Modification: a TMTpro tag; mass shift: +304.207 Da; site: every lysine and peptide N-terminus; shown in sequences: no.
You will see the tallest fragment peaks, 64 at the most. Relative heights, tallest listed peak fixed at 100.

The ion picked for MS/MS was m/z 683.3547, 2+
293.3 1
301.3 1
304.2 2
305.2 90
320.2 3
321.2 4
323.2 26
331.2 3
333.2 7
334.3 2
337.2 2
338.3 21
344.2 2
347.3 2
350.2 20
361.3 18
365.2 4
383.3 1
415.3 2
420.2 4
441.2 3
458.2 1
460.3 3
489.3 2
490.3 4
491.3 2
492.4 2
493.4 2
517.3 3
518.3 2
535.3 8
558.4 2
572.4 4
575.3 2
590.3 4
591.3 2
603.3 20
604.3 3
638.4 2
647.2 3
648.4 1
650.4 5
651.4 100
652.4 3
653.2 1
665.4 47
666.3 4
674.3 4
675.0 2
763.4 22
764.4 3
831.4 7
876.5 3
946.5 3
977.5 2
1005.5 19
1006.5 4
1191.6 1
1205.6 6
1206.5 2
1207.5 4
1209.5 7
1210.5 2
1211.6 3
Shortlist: {"DDLDLEWR": "high, 99%"}
PTMs: only the fixed ones; Molecular formula: C54[13C]7H93N13[15N]2O20; Error: +3.8 ppm; Intensity explained: 23%; Cleavages seen: 6 of 7; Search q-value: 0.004; Order not fixed by the main ion series: L3-D4
Labelled peaks: 361.3: y2+; 420.2: b1+; 490.3: y3+; 517.3: b2-H2O+; 535.3: b2+; 603.3: y4+; 604.3: y4+ isotope; 674.3: p-H2O++; 763.4: b4+; 764.4: b4+ isotope; 831.4: y6+; 876.5: b5+; 946.5: y7+; 1005.5: b6+; 1006.5: b6+ isotope; 1191.6: b7+

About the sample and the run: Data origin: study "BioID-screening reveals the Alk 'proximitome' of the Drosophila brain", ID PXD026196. The biological material was derived from Drosophila melanogaster. Recorded for this sample: material: larval brain; extract: streptavidin pull-down of biotinylated proteins. Digest: trypsin. The measurements used Orbitrap Fusion Lumos as the mass spectrometer and CID for fragmentation. Low-resolution MS/MS; allow 0.5 m/z on fragment masses.